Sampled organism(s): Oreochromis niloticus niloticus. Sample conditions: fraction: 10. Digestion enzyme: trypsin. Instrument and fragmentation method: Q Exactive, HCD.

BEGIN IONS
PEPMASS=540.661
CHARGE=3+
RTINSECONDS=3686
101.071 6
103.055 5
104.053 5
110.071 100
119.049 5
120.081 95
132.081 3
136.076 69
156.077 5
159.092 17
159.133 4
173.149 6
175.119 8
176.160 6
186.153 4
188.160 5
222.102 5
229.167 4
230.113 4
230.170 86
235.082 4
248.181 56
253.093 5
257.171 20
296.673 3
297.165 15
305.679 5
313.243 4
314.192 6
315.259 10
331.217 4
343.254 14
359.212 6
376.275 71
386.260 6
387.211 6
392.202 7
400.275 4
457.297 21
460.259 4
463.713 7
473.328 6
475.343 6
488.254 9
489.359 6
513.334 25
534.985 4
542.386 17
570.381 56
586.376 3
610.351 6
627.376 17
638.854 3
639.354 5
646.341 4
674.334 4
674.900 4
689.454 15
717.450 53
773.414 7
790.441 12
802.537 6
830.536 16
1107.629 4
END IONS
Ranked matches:
  [+229.1629]-IGGLFIYNHK[+229.1629] [almost certain]
Mods: a TMT 6/10/11-plex tag on the N-terminus and a TMT 6/10/11-plex tag on K10; Elemental formula: C72[13C]8H124N16[15N]2O17; Monoisotopic mass: 1618.9601 Da; Backbone bonds with an ion: 9 of 9; Residues whose order the peaks leave open: none
Explained peaks: 110.07 is immonium H; 120.08 is immonium F; 136.08 is immonium Y; 230.17 is cleaved tag; 257.17 is y2^2+; 305.68 is y3-NH3^2+; 314.19 is y3^2+; 315.26 is a1; 343.25 is b1; 376.28 is y1; 387.21 is y4-NH3^2+; 400.28 is b2; 457.30 is b3; 513.33 is y2; 534.99 is prec-NH3^3+; 542.39 is a4; 570.38 is b4; 610.35 is y3-NH3; 627.38 is y3; 689.45 is a5; 717.45 is b5; 773.41 is y4-NH3; 790.44 is y4; 802.54 is a6; 830.54 is b6; 1107.63 is b8